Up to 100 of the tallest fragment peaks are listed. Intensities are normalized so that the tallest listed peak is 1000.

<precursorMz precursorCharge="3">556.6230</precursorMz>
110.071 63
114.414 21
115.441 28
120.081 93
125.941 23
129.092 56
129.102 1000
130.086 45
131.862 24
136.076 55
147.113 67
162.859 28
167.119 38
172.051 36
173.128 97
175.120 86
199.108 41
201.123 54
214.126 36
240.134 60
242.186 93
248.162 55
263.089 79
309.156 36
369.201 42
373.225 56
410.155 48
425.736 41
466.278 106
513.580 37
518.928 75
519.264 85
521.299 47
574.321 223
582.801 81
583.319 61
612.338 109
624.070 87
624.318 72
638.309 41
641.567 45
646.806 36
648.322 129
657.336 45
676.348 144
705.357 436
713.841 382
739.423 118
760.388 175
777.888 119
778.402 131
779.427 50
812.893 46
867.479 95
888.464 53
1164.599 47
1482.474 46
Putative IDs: {"LKMMFEKGEPTQTK": "almost certain"}
Monoisotopic mass: 1666.8422 Da | Cleavages seen: 9 of 13 | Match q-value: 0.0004 | Protein: LIM domain and actin-binding protein 1 (LIMA1, Q9UHB6) | Observed mass: 1666.847 Da | Order taken from the database: F5-E6, G8-E9, P10-Q12
Peak annotations: 120.081 (immonium F), 129.102 (y1-H2O), 130.086 (y1-NH3), 147.113 (y1), 242.186 (b2), 248.162 (y2), 373.225 (b3), 410.155 (internal MMF), 518.928 (y13³⁺), 519.264 (y13³⁺ M+1), 574.321 (y5), 582.801 (y10²⁺), 638.309 (b11-NH3²⁺), 648.322 (y11²⁺), 713.841 (y12²⁺), 760.388 (y7), 777.888 (y13²⁺), 888.464 (y8), 1164.599 (y10)

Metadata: Organism of origin: Homo sapiens. Sample conditions: strain: HepG2; material: cell lysate; extract: RNA pulldown, in-gel tryptic digest. The peptides come from proteins digested with trypsin. These are HCD spectra acquired on Orbitrap Fusion.